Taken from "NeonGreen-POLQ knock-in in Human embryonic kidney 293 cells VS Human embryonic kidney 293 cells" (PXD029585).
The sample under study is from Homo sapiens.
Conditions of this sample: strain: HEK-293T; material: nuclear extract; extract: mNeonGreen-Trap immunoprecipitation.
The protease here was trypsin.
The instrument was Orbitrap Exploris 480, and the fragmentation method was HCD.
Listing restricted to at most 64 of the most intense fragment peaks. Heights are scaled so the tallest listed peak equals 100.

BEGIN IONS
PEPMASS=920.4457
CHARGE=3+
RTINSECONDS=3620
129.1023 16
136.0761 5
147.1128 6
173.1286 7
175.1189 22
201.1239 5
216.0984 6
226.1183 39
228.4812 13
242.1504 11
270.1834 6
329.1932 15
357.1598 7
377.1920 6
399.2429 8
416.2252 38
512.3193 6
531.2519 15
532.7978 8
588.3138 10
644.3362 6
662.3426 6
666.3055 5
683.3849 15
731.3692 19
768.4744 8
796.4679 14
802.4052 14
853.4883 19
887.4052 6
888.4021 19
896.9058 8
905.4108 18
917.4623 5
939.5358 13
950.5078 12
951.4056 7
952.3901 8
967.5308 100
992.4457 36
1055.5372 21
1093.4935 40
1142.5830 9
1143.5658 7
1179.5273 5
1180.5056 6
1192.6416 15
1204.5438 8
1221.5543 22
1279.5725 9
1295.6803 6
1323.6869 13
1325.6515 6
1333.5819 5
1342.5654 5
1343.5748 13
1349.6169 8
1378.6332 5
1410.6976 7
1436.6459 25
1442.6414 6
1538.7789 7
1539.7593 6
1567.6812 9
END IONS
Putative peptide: RLELGNLGNPQMSQQTSCASLDSPGR
Conf.: 99%
Calculated mass: 2758.3127 Da | Backbone bonds with an ion: 20 of 25 | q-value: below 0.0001 | Protein: Origin recognition complex subunit 1 (ORC1, Q13415) | Residues: 236-261 | Precursor neutral mass: 2758.315 Da
Assigned peaks: y1 at 175.1189, y3 at 329.1932, y4 at 416.2252, y5 at 531.2519, y6 at 644.3362, y7 at 731.3692, y8 at 802.4052, y9 at 905.4108, y10 at 992.4457, y11 at 1093.4935, y12 at 1221.5543, y13 at 1349.6169, y14 at 1436.6459, y15 at 1567.6812, y17^2+ at 896.9058, b4 at 512.3193, b6 at 683.3849, b7 at 796.4679, b8 at 853.4883, b9 at 967.5308, b10^2+ at 532.7978, b11 at 1192.6416, b12 at 1323.6869, b12^2+ at 662.3426, b14 at 1538.7789, y9-H2O at 887.4052, y13-H2O^2+ at 666.3055, b9-NH3 at 950.5078, b11-NH3^2+ at 588.3138, a7 at 768.4744, a9 at 939.5358, a12 at 1295.6803, int SL-CO at 173.1286, int SL at 201.1239, int SQ at 216.0984, int PQ at 226.1183, int PQM at 357.1598